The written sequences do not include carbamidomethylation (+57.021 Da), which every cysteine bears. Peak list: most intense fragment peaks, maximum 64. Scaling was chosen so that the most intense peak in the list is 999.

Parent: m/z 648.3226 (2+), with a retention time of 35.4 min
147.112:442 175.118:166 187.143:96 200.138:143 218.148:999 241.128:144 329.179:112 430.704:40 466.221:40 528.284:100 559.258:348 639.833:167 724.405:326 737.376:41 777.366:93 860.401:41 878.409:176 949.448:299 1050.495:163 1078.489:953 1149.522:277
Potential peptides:
1. TRWDFATAEAK [0.99]
PTMs: none; Mass error: +0.0 ppm; Bond coverage: 6 of 10; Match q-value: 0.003; Measured neutral mass: 1294.631 Da; Order not fixed by the main ion series: T1-D4, F5-A6
Peak annotations: 147.112 (y(1)) | 200.138 (y(2)-H2O) | 218.148 (y(2)) | 241.128 (b(2)-NH3) | 329.179 (y(3)-H2O) | 430.704 (b(7)-H2O^2) | 466.221 (b(8)-H2O^2) | 559.258 (b(4)) | 737.376 (y(7)) | 777.366 (b(6)) | 860.401 (b(7)-H2O) | 878.409 (b(7)) | 949.448 (b(8)) | 1050.495 (a(9)) | 1078.489 (b(9)) | 1149.522 (b(10))

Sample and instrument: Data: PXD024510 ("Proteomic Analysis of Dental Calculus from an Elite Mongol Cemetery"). Conditions of this sample: organism: Homo sapiens; material: dental calculus (archaeological); extract: SP3 protein extraction, trypsin digest. Peptides were generated by digestion with trypsin. Measurements were performed with Q Exactive as the instrument.